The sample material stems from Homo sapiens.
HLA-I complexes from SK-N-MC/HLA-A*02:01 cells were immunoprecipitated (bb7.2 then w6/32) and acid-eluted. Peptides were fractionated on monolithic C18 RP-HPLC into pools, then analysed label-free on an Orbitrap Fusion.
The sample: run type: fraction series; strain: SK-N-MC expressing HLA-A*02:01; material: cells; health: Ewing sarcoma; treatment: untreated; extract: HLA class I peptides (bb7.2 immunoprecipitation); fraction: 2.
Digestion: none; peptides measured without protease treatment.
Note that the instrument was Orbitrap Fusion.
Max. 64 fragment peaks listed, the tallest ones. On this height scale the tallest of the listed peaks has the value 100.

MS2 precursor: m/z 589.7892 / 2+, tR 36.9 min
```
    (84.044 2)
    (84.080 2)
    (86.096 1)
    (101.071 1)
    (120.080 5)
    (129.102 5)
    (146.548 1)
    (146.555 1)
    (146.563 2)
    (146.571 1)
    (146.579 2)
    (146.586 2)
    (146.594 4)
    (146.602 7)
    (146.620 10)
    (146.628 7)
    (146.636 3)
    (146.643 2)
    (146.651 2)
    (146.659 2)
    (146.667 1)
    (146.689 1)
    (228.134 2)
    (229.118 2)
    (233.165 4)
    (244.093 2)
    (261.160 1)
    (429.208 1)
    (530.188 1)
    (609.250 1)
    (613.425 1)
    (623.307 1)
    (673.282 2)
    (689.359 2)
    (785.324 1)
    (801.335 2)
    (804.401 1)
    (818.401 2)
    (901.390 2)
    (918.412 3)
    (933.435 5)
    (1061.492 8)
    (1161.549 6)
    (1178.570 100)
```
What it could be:
* FLKGQDEDQV (99%)
Mods: none | Chemical formula: C51H79N13O19 | Matched intensity: 66% | Bond coverage: 5 of 9 | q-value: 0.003 | Taxon: Homo sapiens | Precursor neutral mass: 1177.564 Da | Stretches of unproven order: F1-L2, K3-D6
Marked peaks: immonium E-18 at 84.044, immonium K-17 at 84.080, immonium L/I at 86.096, immonium Q at 101.071, immonium F at 120.080, y2-18 at 228.134, y2-17 at 229.118, a2 at 233.165, b2 at 261.160, b6 at 689.359, b7 at 818.401, y8-17 at 901.390, y8 at 918.412, b8 at 933.435, b9 at 1061.492, p at 1178.570